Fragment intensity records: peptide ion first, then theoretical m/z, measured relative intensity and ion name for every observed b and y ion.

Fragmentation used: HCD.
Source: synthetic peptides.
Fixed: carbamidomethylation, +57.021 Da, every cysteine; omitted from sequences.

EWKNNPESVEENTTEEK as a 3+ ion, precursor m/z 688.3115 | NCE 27
mz 147.113 abund 0.05 = y1
mz 276.155 abund 0.10 = y2
mz 361.172 abund 0.01 = y6^2+
mz 405.198 abund 0.07 = y3
mz 425.693 abund 0.03 = y7^2+
mz 449.706 abund 0.07 = b7^2+
mz 490.214 abund 0.07 = y8^2+
mz 493.222 abund 0.09 = b8^2+
mz 506.246 abund 0.15 = y4
mz 539.749 abund 0.09 = y9^2+
mz 542.757 abund 0.04 = b9^2+
mz 583.265 abund 0.09 = y10^2+
mz 607.278 abund 0.20 = b10^2+
mz 607.293 abund 0.20 = y5
mz 671.799 abund 0.01 = b11^2+
mz 672.310 abund 0.13 = b5
mz 696.312 abund 0.25 = y12^2+
mz 721.336 abund 0.37 = y6
mz 850.379 abund 0.63 = y7
mz 874.403 abund 0.20 = y15^2+
mz 898.405 abund 0.08 = b7
mz 967.442 abund 0.19 = y16^2+
mz 979.421 abund 1.00 = y8
mz 985.437 abund 0.06 = b8
mz 1078.490 abund 0.26 = y9
mz 1084.506 abund 0.04 = b9
mz 1165.522 abund 0.66 = y10
mz 1294.564 abund 0.04 = y11

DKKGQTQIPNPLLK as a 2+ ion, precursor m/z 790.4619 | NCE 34
mz 147.113 abund 0.41 = y1
mz 244.129 abund 0.20 = b2
mz 260.197 abund 0.50 = y2
mz 372.224 abund 0.14 = b3
mz 373.281 abund 0.06 = y3
mz 450.251 abund 0.03 = b8^2+
mz 470.334 abund 0.70 = y4
mz 498.777 abund 0.05 = b9^2+
mz 555.799 abund 0.21 = b10^2+
mz 557.304 abund 0.12 = b5
mz 584.377 abund 0.08 = y5
mz 604.325 abund 0.15 = b11^2+
mz 658.352 abund 0.08 = b6
mz 660.867 abund 0.14 = b12^2+
mz 668.901 abund 0.35 = y12^2+
mz 681.429 abund 1.00 = y6
mz 717.409 abund 0.04 = b13^2+
mz 732.948 abund 0.17 = y13^2+
mz 786.410 abund 0.12 = b7
mz 794.513 abund 0.18 = y7
mz 899.495 abund 0.38 = b8
mz 922.572 abund 0.05 = y8
mz 996.547 abund 0.05 = b9
mz 1023.620 abund 0.17 = y9
mz 1110.590 abund 0.20 = b10
mz 1151.678 abund 0.03 = y10
mz 1208.700 abund 0.26 = y11
mz 1320.727 abund 0.04 = b12
mz 1336.795 abund 0.04 = y12

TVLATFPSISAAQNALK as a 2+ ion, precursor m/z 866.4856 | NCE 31
mz 147.113 abund 0.10 = y1
mz 201.123 abund 0.35 = b2
mz 260.197 abund 0.04 = y2
mz 314.207 abund 0.17 = b3
mz 385.245 abund 0.09 = b4
mz 550.309 abund 0.11 = y11^2+
mz 623.843 abund 0.07 = y12^2+
mz 633.361 abund 0.04 = b6
mz 715.410 abund 0.07 = y7
mz 802.442 abund 0.17 = y8
mz 915.526 abund 0.09 = y9
mz 1002.558 abund 0.08 = y10
mz 1099.611 abund 1.00 = y11
mz 1246.679 abund 0.20 = y12
mz 1347.727 abund 0.14 = y13
mz 1418.764 abund 0.10 = y14

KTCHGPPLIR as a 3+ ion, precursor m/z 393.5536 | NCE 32
mz 175.119 abund 0.69 = y1
mz 249.674 abund 0.06 = y4^2+
mz 264.123 abund 0.16 = b4^2+
mz 288.203 abund 0.07 = y2
mz 292.634 abund 0.06 = b5^2+
mz 298.200 abund 0.12 = y5^2+
mz 395.240 abund 0.16 = y7^2+
mz 401.287 abund 0.15 = y3
mz 475.255 abund 0.12 = y8^2+
mz 498.340 abund 1.00 = y4
mz 584.261 abund 0.13 = b5
mz 595.393 abund 0.35 = y5
mz 652.414 abund 0.32 = y6

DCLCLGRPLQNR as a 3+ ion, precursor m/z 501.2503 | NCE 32
mz 175.119 abund 0.83 = y1
mz 276.065 abund 0.30 = b2
mz 289.162 abund 0.03 = y2
mz 389.149 abund 0.04 = b3
mz 392.233 abund 0.03 = y6^2+
mz 420.744 abund 0.26 = y7^2+
mz 477.286 abund 0.33 = y8^2+
mz 557.301 abund 0.92 = y9^2+
mz 613.843 abund 1.00 = y10^2+
mz 627.357 abund 0.16 = y5
mz 693.858 abund 0.04 = y11^2+

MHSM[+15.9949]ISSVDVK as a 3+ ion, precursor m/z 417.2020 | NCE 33
mz 147.113 abund 1.00 = y1
mz 246.181 abund 0.83 = y2
mz 252.091 abund 0.10 = b4^2+
mz 269.107 abund 0.63 = b2
mz 352.149 abund 0.07 = b6^2+
mz 356.139 abund 0.48 = b3
mz 361.208 abund 0.35 = y3
mz 460.277 abund 0.13 = y4
mz 503.174 abund 0.64 = b4
mz 547.309 abund 0.60 = y5
mz 616.258 abund 0.11 = b5
mz 634.341 abund 0.40 = y6

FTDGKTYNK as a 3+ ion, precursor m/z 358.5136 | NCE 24
mz 147.113 abund 0.32 = y1
mz 249.123 abund 0.07 = b2
mz 261.156 abund 0.08 = y2
mz 263.137 abund 0.04 = y4^2+
mz 355.695 abund 0.33 = y6^2+
mz 413.209 abund 0.49 = y7^2+
mz 424.219 abund 0.06 = y3
mz 463.733 abund 1.00 = y8^2+
mz 525.267 abund 0.19 = y4
mz 653.362 abund 0.03 = y5
mz 710.383 abund 0.13 = y6
mz 825.410 abund 0.05 = y7

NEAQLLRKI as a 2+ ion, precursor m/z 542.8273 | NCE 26
mz 132.102 abund 0.03 = y1
mz 244.093 abund 0.91 = b2
mz 260.197 abund 0.14 = y2
mz 315.130 abund 0.42 = b3
mz 385.766 abund 0.04 = y6^2+
mz 413.233 abund 0.03 = b7^2+
mz 416.298 abund 0.25 = y3
mz 421.285 abund 0.59 = y7^2+
mz 443.188 abund 0.20 = b4
mz 477.280 abund 0.18 = b8^2+
mz 485.806 abund 0.25 = y8^2+
mz 529.382 abund 0.43 = y4
mz 556.273 abund 0.16 = b5
mz 642.466 abund 0.49 = y5
mz 669.357 abund 0.05 = b6
mz 770.525 abund 0.68 = y6
mz 825.458 abund 0.20 = b7
mz 841.562 abund 1.00 = y7
mz 953.553 abund 0.06 = b8
mz 970.604 abund 0.03 = y8

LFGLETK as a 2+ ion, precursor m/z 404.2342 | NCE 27
mz 147.113 abund 0.07 = y1
mz 248.160 abund 0.20 = y2
mz 261.160 abund 0.15 = b2
mz 318.181 abund 0.05 = b3
mz 347.692 abund 0.04 = y6^2+
mz 377.203 abund 0.05 = y3
mz 490.287 abund 0.05 = y4
mz 547.309 abund 1.00 = y5
mz 694.377 abund 0.60 = y6